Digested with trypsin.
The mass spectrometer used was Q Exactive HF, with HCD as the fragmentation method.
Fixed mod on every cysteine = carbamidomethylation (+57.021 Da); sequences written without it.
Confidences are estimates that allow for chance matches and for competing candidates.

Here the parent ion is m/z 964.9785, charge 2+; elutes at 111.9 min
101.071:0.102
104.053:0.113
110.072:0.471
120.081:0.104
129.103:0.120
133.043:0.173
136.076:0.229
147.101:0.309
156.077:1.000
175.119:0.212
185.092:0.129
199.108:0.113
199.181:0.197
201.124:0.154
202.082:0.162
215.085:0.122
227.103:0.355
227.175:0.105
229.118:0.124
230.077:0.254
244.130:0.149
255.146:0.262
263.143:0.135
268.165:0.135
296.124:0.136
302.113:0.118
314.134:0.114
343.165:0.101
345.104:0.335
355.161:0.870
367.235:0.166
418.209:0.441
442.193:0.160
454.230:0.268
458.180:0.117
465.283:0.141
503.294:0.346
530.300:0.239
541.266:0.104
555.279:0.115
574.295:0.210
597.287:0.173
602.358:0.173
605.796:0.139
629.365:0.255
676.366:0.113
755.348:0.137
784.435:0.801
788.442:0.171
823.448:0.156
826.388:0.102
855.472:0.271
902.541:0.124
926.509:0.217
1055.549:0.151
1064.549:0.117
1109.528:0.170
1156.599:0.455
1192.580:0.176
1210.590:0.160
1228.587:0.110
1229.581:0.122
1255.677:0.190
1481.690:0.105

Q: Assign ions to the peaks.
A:
| m/z | ion |
|---|---|
| 156.077 | y1 +H |
| 255.146 | y2 +V |
| 418.209 | y3 +Y |
| 574.295 | y5 +GV |
| 784.435 | y7 +PL |
| 855.472 | y8 +A |
| 926.509 | y9 +A |
| 1055.549 | y10 +E |
| 1156.599 | y11 +T |
| 1255.677 | y12 +V |
| 215.085 | b2-18 |
| 302.113 | b3-18 |
| 268.165 | int PLG |
| 296.124 | int SPE-18 |
| 314.134 | int SPE |
| 355.161 | int PEQ |
| 367.235 | int PLGV |
| 442.193 | int SPEQ |
| 454.230 | int PEQV |
| 530.300 | int PLGVY |
| 555.279 | int PEQVT |
| 629.365 | int PLGVYV |
| 101.071 | Imm-Q |
| 104.053 | Imm-M |
| 110.072 | Imm-H |
| 136.076 | Imm-Y |

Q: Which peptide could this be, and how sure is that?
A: MTSPEQVTEAAPLGVYVH, firm, 99%